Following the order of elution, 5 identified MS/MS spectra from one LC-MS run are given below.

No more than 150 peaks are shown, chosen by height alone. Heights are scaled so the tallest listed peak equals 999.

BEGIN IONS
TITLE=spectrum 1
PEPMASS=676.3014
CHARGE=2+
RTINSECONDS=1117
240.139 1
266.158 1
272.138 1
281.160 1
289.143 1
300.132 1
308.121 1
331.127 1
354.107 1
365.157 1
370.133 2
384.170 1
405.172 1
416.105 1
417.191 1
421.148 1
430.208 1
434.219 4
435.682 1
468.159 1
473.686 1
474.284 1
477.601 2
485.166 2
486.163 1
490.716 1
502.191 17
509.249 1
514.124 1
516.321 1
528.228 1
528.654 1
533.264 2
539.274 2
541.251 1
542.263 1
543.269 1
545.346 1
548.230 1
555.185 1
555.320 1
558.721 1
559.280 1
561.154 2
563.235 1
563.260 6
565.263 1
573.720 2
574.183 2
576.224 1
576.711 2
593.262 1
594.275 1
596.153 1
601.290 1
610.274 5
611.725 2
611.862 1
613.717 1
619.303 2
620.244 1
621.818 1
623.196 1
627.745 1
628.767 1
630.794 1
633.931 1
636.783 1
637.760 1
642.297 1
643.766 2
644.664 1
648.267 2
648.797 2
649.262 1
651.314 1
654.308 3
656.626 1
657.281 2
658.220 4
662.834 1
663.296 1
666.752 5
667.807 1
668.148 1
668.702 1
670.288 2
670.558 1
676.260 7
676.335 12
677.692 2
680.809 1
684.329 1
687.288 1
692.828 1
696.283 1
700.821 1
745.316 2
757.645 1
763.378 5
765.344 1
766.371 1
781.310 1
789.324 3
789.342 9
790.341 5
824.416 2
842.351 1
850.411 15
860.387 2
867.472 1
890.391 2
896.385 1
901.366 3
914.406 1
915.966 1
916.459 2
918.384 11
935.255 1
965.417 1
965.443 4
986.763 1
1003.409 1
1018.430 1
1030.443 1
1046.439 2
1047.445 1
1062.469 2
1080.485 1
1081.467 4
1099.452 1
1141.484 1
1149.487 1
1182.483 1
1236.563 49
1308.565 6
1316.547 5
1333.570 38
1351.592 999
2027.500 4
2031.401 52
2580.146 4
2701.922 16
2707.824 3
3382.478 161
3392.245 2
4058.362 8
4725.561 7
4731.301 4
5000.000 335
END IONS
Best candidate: DRDDSSIEQMR (fairly high, 90%)
Mods: none; Precursor error: +3.6 ppm; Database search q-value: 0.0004; Source protein: Double-strand-break repair protein rad21 (EDS130_LOCUS35391, A0A815K8Q5)
Matched peaks: 272.138 b_2; 370.133 b_3-NH3; 417.191 y_3-NH3; 434.219 y_3; 485.166 b_4-NH3; 502.191 b_4; 563.260 y_4; 610.274 y_10-NH3^2; 763.378 y_6; 789.342 b_7; 790.341 b_7 13C; 850.411 y_7; 890.391 a_8; 901.366 b_8-NH3; 918.384 b_8; 965.443 y_8; 1046.439 b_9; 1047.445 b_9 13C; 1062.469 y_9-H2O; 1236.563 y_10; 1351.592 precursor

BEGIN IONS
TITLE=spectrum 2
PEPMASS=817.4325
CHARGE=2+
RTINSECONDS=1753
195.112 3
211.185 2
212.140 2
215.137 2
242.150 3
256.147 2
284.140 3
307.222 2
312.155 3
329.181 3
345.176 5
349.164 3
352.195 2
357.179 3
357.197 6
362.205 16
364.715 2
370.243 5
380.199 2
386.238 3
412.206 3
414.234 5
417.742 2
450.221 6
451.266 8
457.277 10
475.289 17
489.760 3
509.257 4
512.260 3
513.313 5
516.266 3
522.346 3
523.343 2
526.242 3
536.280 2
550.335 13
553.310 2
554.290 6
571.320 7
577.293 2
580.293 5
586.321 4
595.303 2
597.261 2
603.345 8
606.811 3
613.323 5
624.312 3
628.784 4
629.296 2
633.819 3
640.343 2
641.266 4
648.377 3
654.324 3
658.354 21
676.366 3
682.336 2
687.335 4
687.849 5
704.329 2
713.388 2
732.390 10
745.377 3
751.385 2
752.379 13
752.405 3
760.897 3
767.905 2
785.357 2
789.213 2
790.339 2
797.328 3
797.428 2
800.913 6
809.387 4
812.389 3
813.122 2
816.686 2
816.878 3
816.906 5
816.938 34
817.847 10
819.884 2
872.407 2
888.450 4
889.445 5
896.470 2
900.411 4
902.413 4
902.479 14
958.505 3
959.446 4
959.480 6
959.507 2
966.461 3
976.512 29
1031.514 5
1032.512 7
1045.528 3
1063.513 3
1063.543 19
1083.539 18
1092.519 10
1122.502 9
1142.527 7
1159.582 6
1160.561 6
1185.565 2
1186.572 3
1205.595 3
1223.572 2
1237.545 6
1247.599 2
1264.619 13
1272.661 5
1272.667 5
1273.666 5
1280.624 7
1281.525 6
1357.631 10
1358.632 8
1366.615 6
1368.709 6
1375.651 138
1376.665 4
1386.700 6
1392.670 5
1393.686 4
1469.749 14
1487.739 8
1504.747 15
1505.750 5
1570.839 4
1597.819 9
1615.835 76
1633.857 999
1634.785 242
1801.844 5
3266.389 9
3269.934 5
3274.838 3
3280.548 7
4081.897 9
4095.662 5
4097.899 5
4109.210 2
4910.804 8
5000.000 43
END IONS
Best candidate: KLQSNSPFEQINTK (fairly high, 90%)
Mods: none; Precursor error: +2.0 ppm; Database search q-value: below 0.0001
Matched peaks: 345.176 y_3-NH3; 362.205 y_3; 370.243 b_3; 457.277 b_4; 475.289 y_4; 516.266 b_9^2; 553.310 b_5-H2O; 554.290 b_5-NH3; 571.320 b_5; 580.293 b_10^2; 586.321 y_5-NH3; 603.345 y_5; 640.343 b_6-H2O; 658.354 b_6; 732.390 y_6; 902.479 b_8; 958.505 y_8-H2O; 959.480 y_8-NH3; 959.507 y_8-H2O 13C; 976.512 y_8; 1031.514 b_9; 1045.528 y_9-H2O; 1063.543 y_9; 1159.582 b_10; 1160.561 y_10-NH3; 1247.599 y_11-NH3; 1264.619 y_11; 1272.661 b_11; 1273.666 b_11 13C; 1375.651 y_12-NH3; 1376.665 y_12-NH3 13C; 1386.700 b_12; 1392.670 y_12; 1469.749 b_13-H2O; 1487.739 b_13; 1633.857 precursor

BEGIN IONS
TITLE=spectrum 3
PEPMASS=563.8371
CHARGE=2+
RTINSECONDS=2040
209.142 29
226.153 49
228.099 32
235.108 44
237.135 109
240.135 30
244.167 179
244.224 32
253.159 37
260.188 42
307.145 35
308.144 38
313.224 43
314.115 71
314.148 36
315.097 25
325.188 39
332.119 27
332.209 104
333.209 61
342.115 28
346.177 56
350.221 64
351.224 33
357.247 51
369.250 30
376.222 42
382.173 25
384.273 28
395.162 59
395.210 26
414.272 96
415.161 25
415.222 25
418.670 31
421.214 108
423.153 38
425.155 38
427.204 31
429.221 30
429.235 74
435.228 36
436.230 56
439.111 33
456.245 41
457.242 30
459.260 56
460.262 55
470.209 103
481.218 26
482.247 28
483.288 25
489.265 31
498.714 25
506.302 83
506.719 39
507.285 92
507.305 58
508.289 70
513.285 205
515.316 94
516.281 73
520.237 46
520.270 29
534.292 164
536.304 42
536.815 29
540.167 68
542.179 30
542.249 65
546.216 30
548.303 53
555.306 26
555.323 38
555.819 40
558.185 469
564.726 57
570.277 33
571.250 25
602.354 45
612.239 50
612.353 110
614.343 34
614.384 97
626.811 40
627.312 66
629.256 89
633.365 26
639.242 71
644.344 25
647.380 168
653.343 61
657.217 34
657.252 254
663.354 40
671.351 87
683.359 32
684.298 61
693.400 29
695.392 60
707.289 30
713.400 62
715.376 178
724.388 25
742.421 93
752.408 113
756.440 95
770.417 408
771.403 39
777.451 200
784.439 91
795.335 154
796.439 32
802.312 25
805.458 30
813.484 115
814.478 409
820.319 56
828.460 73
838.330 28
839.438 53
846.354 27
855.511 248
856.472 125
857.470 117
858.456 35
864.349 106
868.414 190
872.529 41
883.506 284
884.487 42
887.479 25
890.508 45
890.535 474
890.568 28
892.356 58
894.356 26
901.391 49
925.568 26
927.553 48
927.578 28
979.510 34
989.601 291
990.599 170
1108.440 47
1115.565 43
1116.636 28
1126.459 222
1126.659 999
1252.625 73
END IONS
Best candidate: HVVYITGLPK (high, 99%)
Mods: none; Precursor error: +4.4 ppm; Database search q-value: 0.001
Matched peaks: 209.142 a_2; 226.153 y_2-H2O; 237.135 b_2; 244.167 y_2; 357.247 y_3; 376.222 VYI internal; 414.272 y_4; 515.316 y_5; 555.323 precursor-NH3^2; 555.819 precursor-NH3^2 13C; 612.353 b_5; 695.392 b_6-H2O; 713.400 b_6; 742.421 a_7; 752.408 b_7-H2O; 770.417 b_7; 855.511 a_8; 872.529 y_8-H2O; 883.506 b_8; 890.535 y_8; 989.601 y_9; 990.599 y_9 13C; 1126.659 precursor

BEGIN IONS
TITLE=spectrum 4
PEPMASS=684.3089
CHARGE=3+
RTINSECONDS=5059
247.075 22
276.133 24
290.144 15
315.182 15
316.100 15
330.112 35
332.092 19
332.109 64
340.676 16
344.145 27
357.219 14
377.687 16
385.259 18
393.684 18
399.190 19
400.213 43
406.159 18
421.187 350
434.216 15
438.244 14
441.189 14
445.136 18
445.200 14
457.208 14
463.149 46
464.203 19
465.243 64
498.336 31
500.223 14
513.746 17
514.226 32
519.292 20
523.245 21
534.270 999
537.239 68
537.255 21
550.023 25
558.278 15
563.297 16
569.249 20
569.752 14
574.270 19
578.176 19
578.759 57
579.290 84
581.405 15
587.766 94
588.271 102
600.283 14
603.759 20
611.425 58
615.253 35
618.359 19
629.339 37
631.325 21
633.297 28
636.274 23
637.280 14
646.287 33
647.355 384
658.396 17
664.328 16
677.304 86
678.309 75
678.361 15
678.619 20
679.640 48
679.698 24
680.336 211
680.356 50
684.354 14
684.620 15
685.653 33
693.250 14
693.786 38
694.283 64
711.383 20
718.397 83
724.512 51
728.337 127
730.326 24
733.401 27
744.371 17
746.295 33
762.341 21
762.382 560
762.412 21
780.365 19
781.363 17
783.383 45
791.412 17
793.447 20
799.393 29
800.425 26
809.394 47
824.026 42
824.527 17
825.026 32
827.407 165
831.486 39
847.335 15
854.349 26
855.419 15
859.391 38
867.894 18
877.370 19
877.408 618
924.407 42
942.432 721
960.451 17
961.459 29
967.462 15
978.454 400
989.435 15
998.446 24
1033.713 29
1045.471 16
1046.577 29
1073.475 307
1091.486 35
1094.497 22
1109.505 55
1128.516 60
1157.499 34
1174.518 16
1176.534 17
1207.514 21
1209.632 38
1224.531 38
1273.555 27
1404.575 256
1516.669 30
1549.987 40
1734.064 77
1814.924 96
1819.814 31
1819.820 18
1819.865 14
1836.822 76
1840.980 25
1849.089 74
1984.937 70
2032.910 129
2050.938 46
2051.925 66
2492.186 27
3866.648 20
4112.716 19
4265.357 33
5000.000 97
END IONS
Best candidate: DVLHNTFDMTDDILMDR (high, 99%)
Mods: none; Precursor error: -4.2 ppm; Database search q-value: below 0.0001
Matched peaks: 247.075 DM internal; 290.144 y_2; 332.109 TDD internal; 340.676 b_6^2; 344.145 DDI internal; 421.187 y_3; 463.149 DMTD internal; 465.243 b_4; 500.223 HNTF internal; 534.270 y_4; 537.239 b_9^2; 578.759 b_10-H2O^2; 579.290 b_5; 587.766 b_10^2; 588.271 b_10^2 13C; 603.759 y_10-H2O^2; 629.339 y_5-H2O; 636.274 b_11-H2O^2; 647.355 y_5; 680.336 b_6; 693.786 b_12-H2O^2; 694.283 b_12-NH3^2; 744.371 y_6-H2O; 762.382 y_6; 809.394 b_7-H2O; 827.407 b_7; 859.391 y_7-H2O; 877.408 y_7; 942.432 b_8; 960.451 y_8-H2O; 978.454 y_8; 1045.471 a_9; 1073.475 b_9; 1091.486 y_9-H2O; 1109.505 y_9; 1157.499 b_10-NH3; 1174.518 b_10; 1224.531 y_10; 1404.575 b_12; 1819.814 y_15-NH3; 1836.822 y_15

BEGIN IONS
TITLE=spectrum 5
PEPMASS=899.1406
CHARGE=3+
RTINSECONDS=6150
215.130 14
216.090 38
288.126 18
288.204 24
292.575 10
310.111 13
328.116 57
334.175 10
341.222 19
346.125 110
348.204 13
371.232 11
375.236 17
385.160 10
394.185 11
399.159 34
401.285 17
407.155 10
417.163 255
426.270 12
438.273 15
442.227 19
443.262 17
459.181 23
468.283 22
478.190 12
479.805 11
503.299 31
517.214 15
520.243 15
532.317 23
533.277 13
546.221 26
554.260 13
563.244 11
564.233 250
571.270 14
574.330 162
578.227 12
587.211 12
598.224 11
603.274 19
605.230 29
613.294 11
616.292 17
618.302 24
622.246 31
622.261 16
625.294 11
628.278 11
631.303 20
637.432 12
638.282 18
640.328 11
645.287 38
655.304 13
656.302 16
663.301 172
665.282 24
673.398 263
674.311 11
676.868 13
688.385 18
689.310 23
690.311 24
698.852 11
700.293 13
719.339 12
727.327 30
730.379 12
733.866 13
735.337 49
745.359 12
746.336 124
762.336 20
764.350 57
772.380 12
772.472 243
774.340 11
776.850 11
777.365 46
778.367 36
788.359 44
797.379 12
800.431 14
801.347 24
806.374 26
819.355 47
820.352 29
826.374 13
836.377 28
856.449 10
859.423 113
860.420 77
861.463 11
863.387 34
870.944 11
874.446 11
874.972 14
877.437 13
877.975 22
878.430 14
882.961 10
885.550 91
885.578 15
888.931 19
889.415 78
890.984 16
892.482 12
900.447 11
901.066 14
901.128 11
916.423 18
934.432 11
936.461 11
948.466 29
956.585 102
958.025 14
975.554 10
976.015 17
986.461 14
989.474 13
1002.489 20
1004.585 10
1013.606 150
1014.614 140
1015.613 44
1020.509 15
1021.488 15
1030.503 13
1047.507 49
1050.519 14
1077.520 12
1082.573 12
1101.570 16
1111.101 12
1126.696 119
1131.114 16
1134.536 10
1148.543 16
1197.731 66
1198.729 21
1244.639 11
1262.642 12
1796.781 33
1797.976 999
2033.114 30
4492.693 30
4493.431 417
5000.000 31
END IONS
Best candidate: [Acetyl]-SSEAFVTLATNDGYALGALVVAQSLR (high, 99%)
Mods: acetylation on the N-terminus; Precursor error: +5.0 ppm; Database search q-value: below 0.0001
Matched peaks: 288.204 y_2; 328.116 b_3-H2O; 341.222 GALV internal; 346.125 b_3; 375.236 y_3; 399.159 b_4-H2O; 407.155 DGYA internal; 417.163 b_4; 503.299 y_4; 546.221 b_5-H2O; 564.233 b_5; 574.330 y_5; 645.287 b_6-H2O; 663.301 b_6; 673.398 y_6; 746.336 b_7-H2O; 764.350 b_7; 772.472 y_7; 859.423 b_8-H2O; 860.420 b_8-H2O 13C; 877.437 b_8; 885.550 y_8; 948.466 b_9; 956.585 y_9; 958.025 y_19-NH3^2; 1013.606 y_10; 1014.614 y_10 13C; 1015.613 y_10 13C2; 1126.696 y_11; 1131.114 y_22-H2O^2; 1197.731 y_12; 1198.729 y_12 13C; 2033.114 y_20

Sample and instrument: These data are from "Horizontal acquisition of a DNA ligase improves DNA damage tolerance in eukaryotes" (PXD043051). In terms of species, the sample is from Adineta vaga. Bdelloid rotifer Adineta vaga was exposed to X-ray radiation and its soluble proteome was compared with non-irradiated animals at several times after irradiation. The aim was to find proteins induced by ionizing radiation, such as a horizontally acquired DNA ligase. Experimental condition: material: whole animal soluble protein extract. Protease used: trypsin. Mass spectrometer used: timsTOF Pro.